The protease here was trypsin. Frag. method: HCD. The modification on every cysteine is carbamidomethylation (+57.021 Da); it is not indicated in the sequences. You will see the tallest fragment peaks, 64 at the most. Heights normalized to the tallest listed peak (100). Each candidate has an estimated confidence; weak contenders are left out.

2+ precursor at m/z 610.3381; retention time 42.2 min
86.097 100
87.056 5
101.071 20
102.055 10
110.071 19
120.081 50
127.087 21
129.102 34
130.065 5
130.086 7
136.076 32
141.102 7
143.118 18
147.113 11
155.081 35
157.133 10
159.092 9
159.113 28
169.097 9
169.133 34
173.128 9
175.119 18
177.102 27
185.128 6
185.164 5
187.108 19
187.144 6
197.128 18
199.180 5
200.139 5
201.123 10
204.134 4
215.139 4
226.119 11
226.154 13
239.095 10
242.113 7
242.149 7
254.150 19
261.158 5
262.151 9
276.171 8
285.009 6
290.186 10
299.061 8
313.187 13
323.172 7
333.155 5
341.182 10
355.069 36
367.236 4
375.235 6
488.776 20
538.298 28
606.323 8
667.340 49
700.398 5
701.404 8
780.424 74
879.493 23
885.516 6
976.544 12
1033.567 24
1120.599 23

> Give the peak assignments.
175.119 (y1+); 262.151 (y2+); 375.235 (y3+); 538.298 (y4+); 667.340 (y5+); 780.424 (y6+); 879.493 (y7+); 976.544 (y8+); 488.776 (y8++); 1033.567 (y9+); 1120.599 (y10+); 187.108 (b2+); 341.182 (b4+); 169.097 (b2-H2O+); 226.119 (b3-H2O+); 323.172 (b4-H2O+); 159.113 (a2+); 313.187 (a4+); 127.087 (int. GP-CO); 155.081 (int. GP); 169.133 (int. PV-CO); 173.128 (int. LS-CO); 197.128 (int. PV); 201.123 (int. LS); 242.113 (int. SGP); 254.150 (int. GPV); 367.236 (int. GPVL); 86.097 (imm(L/I)); 102.055 (imm(E)); 136.076 (imm(Y))

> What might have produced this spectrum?
VSGPVLEYLSR (prob. 0.99)

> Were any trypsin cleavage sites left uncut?
None.